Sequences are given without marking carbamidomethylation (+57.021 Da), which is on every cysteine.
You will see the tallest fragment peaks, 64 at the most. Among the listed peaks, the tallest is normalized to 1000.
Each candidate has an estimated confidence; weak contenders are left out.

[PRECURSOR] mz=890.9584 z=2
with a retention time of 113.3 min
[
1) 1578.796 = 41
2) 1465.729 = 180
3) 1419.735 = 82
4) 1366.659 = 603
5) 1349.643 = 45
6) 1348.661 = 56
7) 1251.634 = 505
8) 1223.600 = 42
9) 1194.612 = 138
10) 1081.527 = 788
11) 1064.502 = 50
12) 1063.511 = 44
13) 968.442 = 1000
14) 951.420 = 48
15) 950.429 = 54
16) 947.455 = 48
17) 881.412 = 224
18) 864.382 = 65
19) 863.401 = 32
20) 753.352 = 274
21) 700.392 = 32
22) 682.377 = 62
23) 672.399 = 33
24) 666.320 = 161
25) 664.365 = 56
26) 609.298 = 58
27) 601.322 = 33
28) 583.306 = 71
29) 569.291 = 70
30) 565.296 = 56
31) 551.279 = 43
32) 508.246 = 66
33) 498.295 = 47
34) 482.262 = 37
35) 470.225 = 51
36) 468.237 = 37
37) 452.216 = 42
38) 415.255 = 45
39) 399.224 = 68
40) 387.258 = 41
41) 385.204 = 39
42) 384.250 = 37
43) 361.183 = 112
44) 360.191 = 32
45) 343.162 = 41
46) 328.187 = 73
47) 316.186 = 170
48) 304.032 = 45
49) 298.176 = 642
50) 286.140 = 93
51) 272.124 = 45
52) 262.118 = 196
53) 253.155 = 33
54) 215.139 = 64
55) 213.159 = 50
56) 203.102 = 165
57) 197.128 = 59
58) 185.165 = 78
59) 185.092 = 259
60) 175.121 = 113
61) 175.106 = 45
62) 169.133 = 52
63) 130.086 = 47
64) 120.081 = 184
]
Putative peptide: TTLVDGLLSQSGTFGER
How sure: 99%
Elemental formula: C76H125N21O28; Matched intensity: 84%; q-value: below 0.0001
Peak identities: 175.121: y1, 361.183: y3, 508.246: y4, 609.298: y5, 666.320: y6, 753.352: y7, 881.412: y8, 968.442: y9, 1081.527: y10, 1194.612: y11, 1251.634: y12, 1366.659: y13, 1465.729: y14, 203.102: b2, 316.186: b3, 415.255: b4, 700.392: b7, 863.401: y8-H2O, 864.382: y8-NH3, 950.429: y9-H2O, 951.420: y9-NH3, 1063.511: y10-H2O, 1064.502: y10-NH3, 1349.643: y13-NH3, 185.092: b2-H2O, 298.176: b3-H2O, 569.291: b6-H2O, 682.377: b7-H2O, 175.106: a2, 387.258: a4, 185.165: int(LV-CO), 197.128: int(TL-H2O), 213.159: int(LV), 215.139: int(TL), 272.124: int(VDG), 286.140: int(DGL), 328.187: int(LVD), 399.224: int(DGLL), 120.081: imm. F

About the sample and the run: Source organism: Helicobacter cinaedi CCUG 18818 = ATCC BAA-847. Proteins were digested with trypsin. Mass spectrometer: Q Exactive HF.